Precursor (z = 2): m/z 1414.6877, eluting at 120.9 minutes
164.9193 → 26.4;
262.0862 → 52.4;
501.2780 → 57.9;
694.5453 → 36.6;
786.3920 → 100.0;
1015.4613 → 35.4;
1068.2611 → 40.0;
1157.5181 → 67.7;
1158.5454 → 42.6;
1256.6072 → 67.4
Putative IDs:
1. NM[Oxidation]ITGTAPLDGC[Carbamidomethyl]ILVVAANDGPMPQTR	0.60
Measured neutral mass: 2827.361 Da
Peak labels:
262.0862: b2
501.2780: y4
786.3920: y7
1015.4613: y9
1256.6072: y12

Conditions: Species: Homo sapiens. Experimental condition: material: retinal pigment epithelium, organelle-enriched fraction; clinical group: early AMD (Minnesota Grading System stage 2). Enzyme used for proteolysis: trypsin. For these measurements the instrument was Orbitrap Fusion Lumos.